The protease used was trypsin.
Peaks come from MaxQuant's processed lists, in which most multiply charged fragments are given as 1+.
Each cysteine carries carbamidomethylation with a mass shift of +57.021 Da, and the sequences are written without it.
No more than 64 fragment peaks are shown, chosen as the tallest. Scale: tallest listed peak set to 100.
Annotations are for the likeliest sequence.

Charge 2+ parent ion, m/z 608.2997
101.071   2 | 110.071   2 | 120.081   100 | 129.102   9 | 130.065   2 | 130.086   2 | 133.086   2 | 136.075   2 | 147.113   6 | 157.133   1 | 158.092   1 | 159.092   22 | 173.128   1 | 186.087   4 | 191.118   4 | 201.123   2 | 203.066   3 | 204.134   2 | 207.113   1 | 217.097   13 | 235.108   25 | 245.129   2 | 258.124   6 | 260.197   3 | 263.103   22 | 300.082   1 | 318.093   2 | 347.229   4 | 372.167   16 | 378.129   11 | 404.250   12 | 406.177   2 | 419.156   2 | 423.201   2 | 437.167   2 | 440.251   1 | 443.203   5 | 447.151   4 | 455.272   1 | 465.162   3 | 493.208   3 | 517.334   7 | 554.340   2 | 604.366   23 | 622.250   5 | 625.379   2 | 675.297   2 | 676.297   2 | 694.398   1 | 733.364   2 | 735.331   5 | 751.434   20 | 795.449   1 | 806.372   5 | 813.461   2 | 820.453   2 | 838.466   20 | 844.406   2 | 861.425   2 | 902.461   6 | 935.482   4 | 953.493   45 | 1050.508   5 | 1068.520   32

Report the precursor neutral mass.
With 1.00728 as the proton mass, (m/z − 1.00728) × 2 = 1214.585 Da.

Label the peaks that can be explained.
147.11 -> y1, 260.20 -> y2, 347.23 -> y3, 404.25 -> y4, 517.33 -> y5, 604.37 -> y6, 751.43 -> y7, 838.47 -> y8, 953.49 -> y9, 1068.52 -> y10, 263.10 -> b2, 378.13 -> b3, 465.16 -> b4, 129.10 -> y1-H2O, 130.09 -> y1-NH3, 820.45 -> y8-H2O, 935.48 -> y9-H2O, 1050.51 -> y10-H2O, 447.15 -> b4-H2O, 235.11 -> a2, 437.17 -> a4, 173.13 -> int. SL-CO, 201.12 -> int. SL, 203.07 -> int. DS, 300.08 -> int. DDS-H2O, 318.09 -> int. DDS, 120.08 -> immonium F

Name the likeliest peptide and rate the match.
FDDSFSLGSIK, very strong

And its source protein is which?
RT-TIP (LOC104240606, A0A1U7Y4Q3, Nicotiana sylvestris), residues 9 to 19 (other genes whose proteins hold it: 2).

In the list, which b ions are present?
b2, b3 and b4.

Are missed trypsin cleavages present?
Zero missed sites.

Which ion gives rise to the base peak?
For m/z 120.081, the assignment is immonium F: the immonium ion of phenylalanine.